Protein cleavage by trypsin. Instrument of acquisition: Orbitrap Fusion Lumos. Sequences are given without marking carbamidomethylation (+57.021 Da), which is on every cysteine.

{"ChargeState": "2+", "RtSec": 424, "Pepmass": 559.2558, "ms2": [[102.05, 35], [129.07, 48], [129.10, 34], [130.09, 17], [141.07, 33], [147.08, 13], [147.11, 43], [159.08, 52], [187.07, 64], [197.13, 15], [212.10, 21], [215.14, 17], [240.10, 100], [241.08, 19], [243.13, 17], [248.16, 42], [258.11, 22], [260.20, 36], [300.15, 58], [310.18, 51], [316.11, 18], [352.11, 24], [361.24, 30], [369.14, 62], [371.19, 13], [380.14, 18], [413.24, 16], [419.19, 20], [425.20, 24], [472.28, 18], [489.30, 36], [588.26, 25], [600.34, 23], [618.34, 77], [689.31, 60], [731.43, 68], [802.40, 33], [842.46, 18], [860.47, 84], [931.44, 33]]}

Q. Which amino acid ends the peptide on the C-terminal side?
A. Lysine, written K.

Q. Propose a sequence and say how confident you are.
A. GEELTYDYK
Estimated probability: 99%

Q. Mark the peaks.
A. 147.11 -> y1, 310.18 -> y2, 425.20 -> y3, 588.26 -> y4, 689.31 -> y5, 802.40 -> y6, 931.44 -> y7, 187.07 -> b2, 316.11 -> b3, 129.10 -> y1-H2O, 130.09 -> y1-NH3, 159.08 -> a2, 380.14 -> int TYD, 102.05 -> immonium E
Probably mixed in: EQELEQLTK (2+, m/z 559.29): 248.16 -> y2, 258.11 -> b2, 361.24 -> y3, 489.30 -> y4, 618.34 -> y5, 731.43 -> y6, 860.47 -> y7